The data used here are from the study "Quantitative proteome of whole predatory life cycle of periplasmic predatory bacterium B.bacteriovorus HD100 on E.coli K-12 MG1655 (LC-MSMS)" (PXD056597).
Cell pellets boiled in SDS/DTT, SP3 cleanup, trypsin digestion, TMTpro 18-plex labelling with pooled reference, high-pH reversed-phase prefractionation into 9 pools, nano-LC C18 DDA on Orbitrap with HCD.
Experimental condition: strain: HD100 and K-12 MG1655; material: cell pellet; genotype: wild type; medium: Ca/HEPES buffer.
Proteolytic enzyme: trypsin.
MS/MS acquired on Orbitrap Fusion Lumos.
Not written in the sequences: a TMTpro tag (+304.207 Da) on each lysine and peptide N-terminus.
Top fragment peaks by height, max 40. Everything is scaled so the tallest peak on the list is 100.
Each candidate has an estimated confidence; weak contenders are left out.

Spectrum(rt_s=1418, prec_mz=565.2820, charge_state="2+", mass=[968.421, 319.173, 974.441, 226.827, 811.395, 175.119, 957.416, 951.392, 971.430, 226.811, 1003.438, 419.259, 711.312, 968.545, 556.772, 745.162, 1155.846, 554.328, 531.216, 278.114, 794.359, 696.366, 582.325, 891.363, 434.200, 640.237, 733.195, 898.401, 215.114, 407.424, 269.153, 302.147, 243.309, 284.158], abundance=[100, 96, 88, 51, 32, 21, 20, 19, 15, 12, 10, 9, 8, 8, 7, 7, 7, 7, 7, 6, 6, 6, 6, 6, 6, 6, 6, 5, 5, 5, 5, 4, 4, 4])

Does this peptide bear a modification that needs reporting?
None.

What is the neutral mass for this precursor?
That works out to 1128.549 Da: (m/z − 1.00728) × 2.

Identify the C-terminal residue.
Arginine, written R.

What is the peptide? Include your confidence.
NYNDSGR
P(correct): 99%

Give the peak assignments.
175.119 is y1+, 215.114 is y2-NH3+, 302.147 is y3-NH3+, 319.173 is y3+, 419.259 is b1+, 434.200 is y4+, 531.216 is y5-NH3+, 554.328 is a2+, 556.772 is prec-NH3++, 582.325 is b2+, 696.366 is b3+, 711.312 is y6+, 794.359 is b4-NH3+, 811.395 is b4+

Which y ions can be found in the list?
y1, y3, y4 and y6.

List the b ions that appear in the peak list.
b1, b2, b3 and b4.

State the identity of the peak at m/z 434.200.
The peak at m/z 434.200 is y4+: the last 4 residues (DSGR), charge 1+.